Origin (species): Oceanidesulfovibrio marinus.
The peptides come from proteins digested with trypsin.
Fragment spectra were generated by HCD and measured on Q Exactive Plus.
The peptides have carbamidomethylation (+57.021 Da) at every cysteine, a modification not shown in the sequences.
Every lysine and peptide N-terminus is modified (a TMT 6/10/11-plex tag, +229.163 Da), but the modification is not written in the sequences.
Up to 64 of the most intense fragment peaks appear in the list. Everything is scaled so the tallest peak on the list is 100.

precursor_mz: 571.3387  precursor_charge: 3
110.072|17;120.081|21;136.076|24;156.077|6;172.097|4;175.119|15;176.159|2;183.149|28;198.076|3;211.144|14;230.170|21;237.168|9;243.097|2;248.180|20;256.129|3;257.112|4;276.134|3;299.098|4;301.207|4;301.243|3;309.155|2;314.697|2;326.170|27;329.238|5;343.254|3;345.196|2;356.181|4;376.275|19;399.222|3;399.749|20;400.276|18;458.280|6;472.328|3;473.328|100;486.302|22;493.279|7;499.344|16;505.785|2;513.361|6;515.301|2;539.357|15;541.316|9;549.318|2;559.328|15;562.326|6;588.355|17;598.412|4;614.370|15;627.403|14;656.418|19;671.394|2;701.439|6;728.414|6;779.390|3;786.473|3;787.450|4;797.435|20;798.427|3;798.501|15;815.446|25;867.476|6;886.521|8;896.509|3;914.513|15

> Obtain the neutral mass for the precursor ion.
1710.994 Da, where the mass equals 3 times (m/z − 1.00728).

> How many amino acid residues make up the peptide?
Residue count: 13.

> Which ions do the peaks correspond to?
int. PL-CO 183.149, int. PL 211.144, intact tag 230.170, y2(2+) 237.168, b1 301.207, int. PLD 326.170, y1 376.275, y5(2+) 399.749, b2 400.276, y2 473.328, b3 499.344, y3 588.355, b4 614.370, b5 671.394, y4 701.439, b6 728.414, a7 787.450, b7-H2O 797.435, b7 815.446, a8 886.521, b8-H2O 896.509, b8 914.513

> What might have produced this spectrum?
AVVN(deam)GGSVPLDPK 0.99

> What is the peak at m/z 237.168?
m/z 237.168 represents y2(2+), namely the last 2 residues (PK), charge 2+.

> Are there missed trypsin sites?
Missed cleavages: none.